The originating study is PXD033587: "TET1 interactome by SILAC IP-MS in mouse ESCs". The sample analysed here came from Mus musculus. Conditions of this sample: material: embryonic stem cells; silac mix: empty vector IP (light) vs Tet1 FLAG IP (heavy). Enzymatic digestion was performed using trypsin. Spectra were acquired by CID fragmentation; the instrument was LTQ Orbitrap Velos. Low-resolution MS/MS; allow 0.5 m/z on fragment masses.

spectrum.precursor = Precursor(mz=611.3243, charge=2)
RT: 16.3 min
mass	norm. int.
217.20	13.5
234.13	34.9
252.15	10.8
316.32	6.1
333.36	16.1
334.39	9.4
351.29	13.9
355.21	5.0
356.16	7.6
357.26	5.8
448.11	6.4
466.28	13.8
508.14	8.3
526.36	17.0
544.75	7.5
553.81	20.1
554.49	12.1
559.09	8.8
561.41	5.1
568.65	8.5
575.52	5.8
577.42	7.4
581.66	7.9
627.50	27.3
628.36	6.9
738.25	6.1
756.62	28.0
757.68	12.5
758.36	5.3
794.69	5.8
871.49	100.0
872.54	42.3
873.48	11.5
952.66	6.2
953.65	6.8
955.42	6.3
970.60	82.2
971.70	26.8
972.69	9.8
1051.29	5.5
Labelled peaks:
* 355.21 = y3 +SLK(+8)
* 526.36 = y5 +GN
* 627.50 = y6 +T
* 756.62 = y7 +E
* 871.49 = y8 +D
* 970.60 = y9 +V
* 553.81 = y10^2+ +K(+8)
* 252.15 = b2 +DK(+8)
* 351.29 = b3 +V
* 466.28 = b4 +D
* 952.66 = y9-H2O
* 953.65 = y9-NH3
* 234.13 = b2-H2O
* 333.36 = b3-H2O
* 577.42 = b5-H2O
* 628.36 = y6 isotope
* 757.68 = y7 isotope
* 872.54 = y8 isotope
* 971.70 = y9 isotope
Plausible peptides:
- DK(+8)VDETGNSLK(+8), very strong, 99%
PTMs: a heavy SILAC label on K2 and a heavy SILAC label on K11 | Theoretical neutral mass: 1220.6219 Da | Matched intensity: 75% | Bonds covered: 7 of 10 | Residues the ladder does not order: G7-N8, S9-K11